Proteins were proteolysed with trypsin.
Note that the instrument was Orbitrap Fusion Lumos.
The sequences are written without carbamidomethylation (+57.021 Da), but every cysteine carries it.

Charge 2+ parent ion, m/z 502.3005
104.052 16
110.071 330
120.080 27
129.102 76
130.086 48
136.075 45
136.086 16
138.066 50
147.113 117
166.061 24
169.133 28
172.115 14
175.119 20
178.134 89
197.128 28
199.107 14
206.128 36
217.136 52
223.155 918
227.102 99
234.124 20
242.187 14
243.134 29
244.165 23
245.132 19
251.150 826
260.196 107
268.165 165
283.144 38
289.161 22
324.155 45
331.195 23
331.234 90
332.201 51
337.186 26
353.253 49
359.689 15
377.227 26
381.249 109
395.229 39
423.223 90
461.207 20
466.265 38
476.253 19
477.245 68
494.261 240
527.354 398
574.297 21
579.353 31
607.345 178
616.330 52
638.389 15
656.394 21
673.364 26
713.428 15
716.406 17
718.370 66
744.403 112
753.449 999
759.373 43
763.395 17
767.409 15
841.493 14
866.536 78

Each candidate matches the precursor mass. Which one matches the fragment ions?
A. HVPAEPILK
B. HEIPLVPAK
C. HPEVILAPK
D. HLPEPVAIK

Option D. b and y ions matched in the spectrum: 4 for A, 4 for B, 3 for C and 14 for D.

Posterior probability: 0.99
Ion assignments: 110.071 is imm. H, 129.102 is y1-H2O, 130.086 is y1-NH3, 147.113 is y1, 169.133 is int(PV-CO), 197.128 is int(PV), 199.107 is int(PE-CO), 223.155 is a2, 227.102 is int(PE), 242.187 is y2-H2O, 251.150 is b2, 260.196 is y2, 268.165 is int(PVA), 324.155 is int(PEP), 331.234 is y3, 337.186 is b6++, 377.227 is y7++, 381.249 is int(PVAI), 423.223 is int(PEPV), 477.245 is b4, 494.261 is int(PEPVA), 527.354 is y5, 574.297 is b5, 607.345 is int(PEPVAI), 638.389 is y6-H2O, 656.394 is y6, 673.364 is b6, 716.406 is a7, 744.403 is b7, 753.449 is y7, 866.536 is y8